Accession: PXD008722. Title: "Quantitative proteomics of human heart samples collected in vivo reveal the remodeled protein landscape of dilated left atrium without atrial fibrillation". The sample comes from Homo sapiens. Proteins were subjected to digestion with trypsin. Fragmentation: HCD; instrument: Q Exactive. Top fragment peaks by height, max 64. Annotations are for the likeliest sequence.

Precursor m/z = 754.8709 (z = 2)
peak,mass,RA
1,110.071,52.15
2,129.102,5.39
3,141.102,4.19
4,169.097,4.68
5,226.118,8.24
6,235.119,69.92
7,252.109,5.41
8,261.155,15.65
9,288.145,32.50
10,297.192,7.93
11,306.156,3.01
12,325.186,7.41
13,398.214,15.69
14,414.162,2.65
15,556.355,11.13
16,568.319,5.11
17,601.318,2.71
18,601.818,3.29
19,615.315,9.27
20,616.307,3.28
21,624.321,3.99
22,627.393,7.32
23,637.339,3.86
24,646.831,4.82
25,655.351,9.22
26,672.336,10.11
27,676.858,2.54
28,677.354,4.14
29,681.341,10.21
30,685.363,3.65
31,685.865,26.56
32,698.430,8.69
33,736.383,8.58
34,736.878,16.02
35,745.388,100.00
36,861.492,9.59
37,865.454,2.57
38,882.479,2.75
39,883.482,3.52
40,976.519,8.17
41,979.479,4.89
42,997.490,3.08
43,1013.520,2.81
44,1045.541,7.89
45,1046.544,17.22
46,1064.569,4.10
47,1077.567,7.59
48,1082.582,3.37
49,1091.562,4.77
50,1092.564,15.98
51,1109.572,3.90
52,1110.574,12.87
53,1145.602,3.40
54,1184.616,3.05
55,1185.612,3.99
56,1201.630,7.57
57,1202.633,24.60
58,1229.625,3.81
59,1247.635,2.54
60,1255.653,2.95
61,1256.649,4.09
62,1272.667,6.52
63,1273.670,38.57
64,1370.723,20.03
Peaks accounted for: 556.355 (y5+); 627.393 (y6+); 698.430 (y7+); 861.492 (y8+); 976.519 (y9+); 1077.567 (y10+); 646.831 (y13++); 414.162 (b5-H2O+)
Candidate: TDGGTTDYAAPVKGR (confidence 0.90)
Modifications: none
Formula: C63H101N19O24
Calculated monoisotopic mass: 1507.7267 Da
Precursor error: +0.4 ppm
Backbone bonds with an ion: 7 of 14
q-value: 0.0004